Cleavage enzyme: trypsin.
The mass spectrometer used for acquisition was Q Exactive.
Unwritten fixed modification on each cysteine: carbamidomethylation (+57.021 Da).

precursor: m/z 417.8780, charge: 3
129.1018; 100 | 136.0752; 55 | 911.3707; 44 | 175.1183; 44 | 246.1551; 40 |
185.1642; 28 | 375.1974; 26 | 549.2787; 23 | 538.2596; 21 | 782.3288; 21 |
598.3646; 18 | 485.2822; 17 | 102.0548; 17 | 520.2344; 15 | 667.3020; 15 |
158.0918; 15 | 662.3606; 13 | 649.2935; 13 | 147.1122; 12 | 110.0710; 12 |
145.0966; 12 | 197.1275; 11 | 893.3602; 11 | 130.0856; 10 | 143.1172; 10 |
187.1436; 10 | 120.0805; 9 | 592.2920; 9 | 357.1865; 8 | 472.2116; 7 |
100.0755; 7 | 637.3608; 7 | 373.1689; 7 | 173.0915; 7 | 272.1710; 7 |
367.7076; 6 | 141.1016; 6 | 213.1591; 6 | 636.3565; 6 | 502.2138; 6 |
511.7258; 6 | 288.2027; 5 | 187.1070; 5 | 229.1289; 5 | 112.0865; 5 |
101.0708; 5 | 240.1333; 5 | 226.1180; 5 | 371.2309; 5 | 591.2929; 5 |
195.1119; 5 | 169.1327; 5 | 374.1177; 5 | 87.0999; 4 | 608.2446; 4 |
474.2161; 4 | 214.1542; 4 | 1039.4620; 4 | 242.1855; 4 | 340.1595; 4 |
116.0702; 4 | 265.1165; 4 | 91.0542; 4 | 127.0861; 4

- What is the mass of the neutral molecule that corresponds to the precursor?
  1250.612 Da, calculated as (m/z − 1.00728) × 3.

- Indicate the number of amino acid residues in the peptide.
  10 residues.

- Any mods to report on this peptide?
  No modification to report.

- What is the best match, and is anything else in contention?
    VIKEDEYEAR | 99%

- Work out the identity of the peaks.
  [(136.0752, "immonium Y"), (911.3707, "y7"), (175.1183, "y1"), (246.1551, "y2"), (185.1642, "a2"), (375.1974, "y3"), (538.2596, "y4"), (782.3288, "y6"), (102.0548, "immonium E"), (520.2344, "y8^2+"), (667.3020, "y5"), (158.0918, "y1-NH3"), (649.2935, "y5-H2O"), (893.3602, "y7-H2O"), (357.1865, "y3-H2O"), (373.1689, "int. KED"), (213.1591, "b2"), (502.2138, "int. KEDE"), (511.7258, "y8-NH3^2+"), (229.1289, "y2-NH3"), (112.0865, "immonium R-NH3"), (374.1177, "int. EDE"), (1039.4620, "y8"), (242.1855, "int. IK")]

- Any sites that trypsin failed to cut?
  1 in total, after K3.

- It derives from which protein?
  Tyrosine-protein kinase (MEDL_67357, A0A8S3VDI7), residues 399 to 408.

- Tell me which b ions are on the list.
  b2.

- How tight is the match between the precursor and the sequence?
  The m/z should be 417.8787 in theory, so the error is -1.7 ppm.